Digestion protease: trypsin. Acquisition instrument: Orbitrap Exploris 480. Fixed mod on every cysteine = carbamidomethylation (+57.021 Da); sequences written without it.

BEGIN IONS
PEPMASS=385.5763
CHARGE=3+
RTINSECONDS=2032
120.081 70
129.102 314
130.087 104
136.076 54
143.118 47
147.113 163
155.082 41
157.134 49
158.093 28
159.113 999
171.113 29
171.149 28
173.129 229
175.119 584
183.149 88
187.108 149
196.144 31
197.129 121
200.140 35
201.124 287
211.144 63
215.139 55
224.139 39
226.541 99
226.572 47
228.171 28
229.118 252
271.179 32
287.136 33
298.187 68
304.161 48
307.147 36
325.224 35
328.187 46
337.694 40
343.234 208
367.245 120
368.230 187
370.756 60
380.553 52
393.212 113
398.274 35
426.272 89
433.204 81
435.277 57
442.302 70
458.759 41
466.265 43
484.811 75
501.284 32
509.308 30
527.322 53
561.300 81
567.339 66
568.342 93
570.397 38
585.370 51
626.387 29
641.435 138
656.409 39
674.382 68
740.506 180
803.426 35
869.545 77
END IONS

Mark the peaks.
* 147.113 = y1 +K
* 343.234 = y3 +PV
* 442.302 = y4 +V
* 570.397 = y5 +K
* 641.435 = y6 +A
* 740.506 = y7 +V
* 370.756 = y7^2
* 869.545 = y8 +E
* 435.277 = y8^2
* 484.811 = y9^2 +V
* 187.108 = b2 +SV
* 129.102 = y1-H2O
* 130.087 = y1-NH3
* 228.171 = y2-H2O
* 325.224 = y3-H2O
* 426.272 = y8-H2O^2
* 159.113 = a2
* 328.187 = int. VVE
* 398.274 = int. VAKV

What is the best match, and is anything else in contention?
SVVEVAKVPVK
How sure: 0.99
Probably mixed in: QLIELKEER, charge 3, m/z 386.56; its peaks: y1 175.119, y2 304.161, y3 433.204, y4 561.300, y5 674.382, y6 803.426